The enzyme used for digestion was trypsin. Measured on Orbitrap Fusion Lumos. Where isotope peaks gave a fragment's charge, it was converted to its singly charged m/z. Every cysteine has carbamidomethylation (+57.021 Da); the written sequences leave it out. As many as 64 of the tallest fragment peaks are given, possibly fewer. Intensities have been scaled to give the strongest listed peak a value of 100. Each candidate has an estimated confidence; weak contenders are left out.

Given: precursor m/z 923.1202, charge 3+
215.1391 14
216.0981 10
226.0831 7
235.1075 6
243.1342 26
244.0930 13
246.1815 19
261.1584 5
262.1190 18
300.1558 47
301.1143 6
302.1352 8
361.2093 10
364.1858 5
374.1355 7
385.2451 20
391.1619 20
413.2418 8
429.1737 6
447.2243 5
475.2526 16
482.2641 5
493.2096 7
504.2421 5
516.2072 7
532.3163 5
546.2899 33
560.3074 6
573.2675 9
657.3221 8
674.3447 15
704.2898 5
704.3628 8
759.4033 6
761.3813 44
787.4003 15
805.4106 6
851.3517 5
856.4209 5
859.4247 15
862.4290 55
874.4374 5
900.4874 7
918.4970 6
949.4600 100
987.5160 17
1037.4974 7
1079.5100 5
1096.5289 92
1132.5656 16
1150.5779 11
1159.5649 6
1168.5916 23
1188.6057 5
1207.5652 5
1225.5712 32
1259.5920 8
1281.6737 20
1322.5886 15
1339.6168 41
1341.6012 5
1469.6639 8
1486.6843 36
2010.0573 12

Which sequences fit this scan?
1. IEGIFSGTLSYIFNEFSTSQANDVK 99%

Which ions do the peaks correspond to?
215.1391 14 a2
216.0981 10 internal SQ
226.0831 7 internal NE-H2O
235.1075 6 internal FS
243.1342 26 b2
244.0930 13 internal NE
246.1815 19 y2
261.1584 5 internal IF
262.1190 18 internal FN
300.1558 47 b3
301.1143 6 internal AND
302.1352 8 unknown
361.2093 10 y3
364.1858 5 internal LSY
374.1355 7 unknown
385.2451 20 a4
391.1619 20 internal FNE
413.2418 8 b4
429.1737 6 internal QAND
447.2243 5 internal EGIF
475.2526 16 y4
482.2641 5 unknown
493.2096 7 unknown
504.2421 5 unknown
516.2072 7 unknown
532.3163 5 a5
546.2899 33 y5
560.3074 6 b5
573.2675 9 unknown
657.3221 8 y6-NH3
674.3447 15 y6
704.2898 5 unknown
704.3628 8 b7
759.4033 6 unknown
761.3813 44 y7
787.4003 15 b8-H2O
805.4106 6 b8
851.3517 5 unknown
856.4209 5 unknown
859.4247 15 unknown
862.4290 55 y8
874.4374 5 unknown
900.4874 7 b9-H2O
918.4970 6 b9
949.4600 100 y9
987.5160 17 b10-H2O
1037.4974 7 unknown
1079.5100 5 y10-NH3
1096.5289 92 y10
1132.5656 16 unknown
1150.5779 11 b11-H2O
1159.5649 6 unknown
1168.5916 23 b11
1188.6057 5 unknown
1207.5652 5 y11-H2O
1225.5712 32 y11
1259.5920 8 unknown
1281.6737 20 b12
1322.5886 15 y12-NH3
1339.6168 41 y12
1341.6012 5 unknown
1469.6639 8 y13-NH3
1486.6843 36 y13
2010.0573 12 unknown

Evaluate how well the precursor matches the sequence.
The deviation from the calculated m/z of 923.1202 is 0.0 ppm.

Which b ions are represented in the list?
b2, b3, b4, b5, b7, b8, b9, b11 and b12.